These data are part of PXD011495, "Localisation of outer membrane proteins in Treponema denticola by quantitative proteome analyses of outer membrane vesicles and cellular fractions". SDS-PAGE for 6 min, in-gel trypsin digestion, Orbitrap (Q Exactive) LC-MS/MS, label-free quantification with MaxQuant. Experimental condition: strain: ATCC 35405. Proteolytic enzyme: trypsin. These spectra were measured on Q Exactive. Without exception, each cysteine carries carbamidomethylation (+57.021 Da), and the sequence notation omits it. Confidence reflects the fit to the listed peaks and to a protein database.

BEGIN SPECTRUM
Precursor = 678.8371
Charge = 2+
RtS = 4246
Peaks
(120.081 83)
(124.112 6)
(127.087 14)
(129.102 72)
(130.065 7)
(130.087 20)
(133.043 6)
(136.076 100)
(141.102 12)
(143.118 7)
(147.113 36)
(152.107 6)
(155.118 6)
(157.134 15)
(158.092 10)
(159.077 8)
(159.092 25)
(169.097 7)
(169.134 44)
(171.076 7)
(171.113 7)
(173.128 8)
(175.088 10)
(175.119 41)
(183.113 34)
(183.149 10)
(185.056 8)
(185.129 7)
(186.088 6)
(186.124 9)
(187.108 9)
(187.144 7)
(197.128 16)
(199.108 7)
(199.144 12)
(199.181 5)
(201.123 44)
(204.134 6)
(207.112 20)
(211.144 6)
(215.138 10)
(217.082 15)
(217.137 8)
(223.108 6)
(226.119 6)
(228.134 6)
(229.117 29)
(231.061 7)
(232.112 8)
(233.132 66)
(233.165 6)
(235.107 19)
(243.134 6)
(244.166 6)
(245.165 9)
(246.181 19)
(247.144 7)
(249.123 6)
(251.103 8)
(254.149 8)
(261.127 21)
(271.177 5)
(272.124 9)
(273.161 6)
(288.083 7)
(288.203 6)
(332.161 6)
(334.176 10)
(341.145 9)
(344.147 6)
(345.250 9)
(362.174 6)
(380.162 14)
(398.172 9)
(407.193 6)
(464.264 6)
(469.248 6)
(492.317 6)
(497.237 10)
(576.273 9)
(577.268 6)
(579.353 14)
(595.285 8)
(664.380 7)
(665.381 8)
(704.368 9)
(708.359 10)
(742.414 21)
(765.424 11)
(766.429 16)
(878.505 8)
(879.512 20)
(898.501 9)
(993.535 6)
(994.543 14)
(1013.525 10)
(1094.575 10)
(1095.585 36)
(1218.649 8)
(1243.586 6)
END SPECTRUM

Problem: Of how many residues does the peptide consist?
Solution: 12 residues in total.

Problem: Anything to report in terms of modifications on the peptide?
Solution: No, nothing to report.

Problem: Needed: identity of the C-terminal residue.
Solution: K, lysine.

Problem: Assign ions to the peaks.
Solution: y(1) +K 147.113, y(2) +V 246.181, y(3) +V 345.250, y(4) +F 492.317, y(5) +S 579.353, y(6) +Y 742.414, y(8) +GV 898.501, y(9) +D 1013.525, y(11) +DD 1243.586, b(2) +LD 229.117, b(3) +D 344.147, y(1)-18 129.102, y(1)-17 130.087, a(2) 201.123, internal DGV 272.124, internal DDG 288.083, internal SFV 334.176, internal YSF-18 380.162, internal YSF 398.172, internal GVYS 407.193, internal VYSF 497.237, imm. F 120.081, imm. Y 136.076

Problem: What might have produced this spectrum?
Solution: LDDDGVYSFVVK, probability 99%
Likely also present: M[Oxidation]ITDLTFTQLR (2+, m/z 677.86): y(1) 175.119, b(2) 261.127, y(2) 288.203, b(3) 362.174, y(5) 664.380, y(6) 765.424, y(7) 878.505, y(8) 993.535